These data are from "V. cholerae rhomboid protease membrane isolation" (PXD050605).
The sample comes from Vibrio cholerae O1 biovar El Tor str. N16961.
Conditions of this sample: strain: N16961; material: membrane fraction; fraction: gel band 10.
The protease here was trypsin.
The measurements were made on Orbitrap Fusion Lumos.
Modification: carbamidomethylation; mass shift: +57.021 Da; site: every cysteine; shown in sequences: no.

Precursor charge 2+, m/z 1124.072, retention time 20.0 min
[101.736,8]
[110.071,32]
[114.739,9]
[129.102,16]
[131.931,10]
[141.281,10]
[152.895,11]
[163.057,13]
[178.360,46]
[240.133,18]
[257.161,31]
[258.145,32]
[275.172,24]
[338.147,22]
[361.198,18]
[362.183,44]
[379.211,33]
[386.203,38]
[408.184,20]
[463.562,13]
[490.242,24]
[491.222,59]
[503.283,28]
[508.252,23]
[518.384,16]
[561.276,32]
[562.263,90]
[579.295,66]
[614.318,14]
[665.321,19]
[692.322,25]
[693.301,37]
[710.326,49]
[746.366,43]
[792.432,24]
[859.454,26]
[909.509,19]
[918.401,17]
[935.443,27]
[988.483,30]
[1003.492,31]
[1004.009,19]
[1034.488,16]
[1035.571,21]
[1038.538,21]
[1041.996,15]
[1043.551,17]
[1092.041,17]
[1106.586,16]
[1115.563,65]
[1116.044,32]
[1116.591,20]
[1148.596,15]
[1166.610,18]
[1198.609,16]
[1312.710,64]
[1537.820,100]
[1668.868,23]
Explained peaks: y(14) = 1537.820, b(5)-17 = 562.263, b(5) = 579.295, precursor-17(2+) = 1115.563, y(12) = 1312.710, b(4)-17 = 491.222, b(6) = 710.326, b(3)-17 = 362.183, y(7) = 746.366, y(3)-18 = 386.203, b(6)-17 = 693.301, b(3) = 379.211, b(5)-18 = 561.276, y(2)-17 = 258.145, imm. H = 110.071, y(2)-18 = 257.161, y(4) = 503.283, b(8) = 935.443, y(8) = 859.454, b(6)-18 = 692.322, y(2) = 275.172, b(4)-18 = 490.242, b(4) = 508.252, y(15) = 1668.868, internal HEA = 338.147, y(10) = 1116.591, b(3)-18 = 361.198, y(1)-18 = 129.102
Assignment: QIHEAMPQPVKELGADVEQK
Confidence in the match: high
Modified residues: none
Formula: C97H159N27O32S
Explained intensity: 66%
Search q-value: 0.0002
Order not fixed by the main ion series: Q1-H3, P7-Q8, P9-V10, K11-E12, G14-D16, V17-E18, Q19-K20